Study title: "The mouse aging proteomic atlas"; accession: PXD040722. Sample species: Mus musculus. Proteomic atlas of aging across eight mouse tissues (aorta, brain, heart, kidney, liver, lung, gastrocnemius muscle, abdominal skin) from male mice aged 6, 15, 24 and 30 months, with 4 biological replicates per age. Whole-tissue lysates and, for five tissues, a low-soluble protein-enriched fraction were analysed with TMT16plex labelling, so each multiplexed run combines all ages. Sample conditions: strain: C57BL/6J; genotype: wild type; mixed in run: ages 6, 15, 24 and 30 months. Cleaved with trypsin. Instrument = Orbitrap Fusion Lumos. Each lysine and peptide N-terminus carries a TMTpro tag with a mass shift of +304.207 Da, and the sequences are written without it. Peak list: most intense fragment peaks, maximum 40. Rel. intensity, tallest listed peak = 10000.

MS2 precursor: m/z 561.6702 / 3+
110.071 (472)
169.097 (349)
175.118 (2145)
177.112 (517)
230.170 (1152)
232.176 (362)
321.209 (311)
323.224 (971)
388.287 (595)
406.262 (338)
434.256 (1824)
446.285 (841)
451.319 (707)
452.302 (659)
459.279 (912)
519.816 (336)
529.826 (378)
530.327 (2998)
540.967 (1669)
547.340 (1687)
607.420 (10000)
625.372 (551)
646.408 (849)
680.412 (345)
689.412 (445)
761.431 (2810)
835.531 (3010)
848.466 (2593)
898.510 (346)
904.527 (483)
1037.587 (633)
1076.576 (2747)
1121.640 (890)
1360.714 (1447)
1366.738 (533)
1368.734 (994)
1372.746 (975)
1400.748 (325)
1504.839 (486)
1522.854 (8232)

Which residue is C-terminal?
Arginine (R)

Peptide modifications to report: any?
Nope.

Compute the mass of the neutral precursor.
The expression (m/z − 1.00728) × 3 evaluates to 1681.989 Da.

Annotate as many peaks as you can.
607.420	y2
835.531	y4
1076.576	b7
848.466	b5
175.118	y1
434.256	b1
547.340	b2
646.408	b3
1037.587	y6
625.372	y8^2+
406.262	a1

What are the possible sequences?
ELVSDLDKR, secure

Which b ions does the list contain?
b1, b2, b3, b5 and b7.

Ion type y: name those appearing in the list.
y1, y2, y4, y6 and y8.